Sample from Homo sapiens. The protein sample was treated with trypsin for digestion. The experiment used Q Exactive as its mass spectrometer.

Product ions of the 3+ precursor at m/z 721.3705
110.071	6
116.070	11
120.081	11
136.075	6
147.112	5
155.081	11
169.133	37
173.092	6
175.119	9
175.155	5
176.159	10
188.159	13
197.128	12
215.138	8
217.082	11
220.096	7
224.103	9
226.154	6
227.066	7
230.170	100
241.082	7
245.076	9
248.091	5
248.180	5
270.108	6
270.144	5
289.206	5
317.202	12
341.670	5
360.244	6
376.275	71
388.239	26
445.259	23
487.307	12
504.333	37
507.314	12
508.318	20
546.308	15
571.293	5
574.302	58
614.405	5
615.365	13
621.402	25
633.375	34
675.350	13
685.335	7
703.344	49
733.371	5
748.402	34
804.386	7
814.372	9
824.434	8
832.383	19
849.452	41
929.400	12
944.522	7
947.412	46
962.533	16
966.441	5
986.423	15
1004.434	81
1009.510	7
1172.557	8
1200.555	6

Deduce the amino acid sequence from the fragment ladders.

The uncharged mass of the precursor at m/z 721.3705 (3+) is 2161.090 Da.

y ions, from the C-terminus, starting at water plus a proton (19.018):
y1 376.275: +357.257 = K(+229.16)
y2 504.333: +128.058 = Q
y3 633.375: +129.042 = E
y4 748.402: +115.027 = D
y5 849.452: +101.050 = T
y6 962.533: +113.081 = L/I
Delta mass, final y ion to intact peptide (MH+): 1199.56 = residues left unassigned

b series, N-terminal residue first, counted from a proton (1.007):
b1 317.202: +316.195 = S with the terminal +229.16
b2 388.239: +71.037 = A
b3 445.259: +57.020 = G
b4 574.302: +129.043 = E
b5 703.344: +129.042 = E
b6 832.383: +129.039 = E
b7 947.412: +115.029 = D
b8 1004.434: +57.022 = G
b10 1200.555: +196.121 = maybe P + V; order not shown

Together the steps give [TMT6plex]-SAGEEEDG<gap 196.121>LTDEQK[TMT6plex], with each open stretch written as its mass. Mass does not tell L from I, so L stands for either.

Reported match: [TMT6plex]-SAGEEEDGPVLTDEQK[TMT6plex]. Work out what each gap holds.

196.121: PV, 196.121 by calculation
Whole peptide: calculated 2161.079 Da, measured 2161.090.

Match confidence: 99%
Ion assignments: 155.08 [int GP] | 169.13 [int PV-CO] | 197.13 [int PV] | 215.14 [int LT] | 217.08 [int TD] | 227.07 [int ED-H2O] | 230.17 [intact tag] | 245.08 [int ED] | 270.11 [int DGP] | 289.21 [a1] | 317.20 [b1] | 360.24 [a2] | 376.28 [y1] | 388.24 [b2] | 445.26 [b3] | 487.31 [y2-NH3] | 504.33 [y2] | 546.31 [a4] | 574.30 [b4] | 615.37 [y3-H2O] | 633.38 [y3] | 675.35 [a5] | 685.34 [b5-H2O] | 703.34 [b5] | 748.40 [y4] | 804.39 [a6] | 814.37 [b6-H2O] | 832.38 [b6] | 849.45 [y5] | 929.40 [b7-H2O] | 944.52 [y6-H2O] | 947.41 [b7] | 962.53 [y6] | 986.42 [b8-H2O] | 1004.43 [b8] | 1172.56 [a10] | 1200.56 [b10]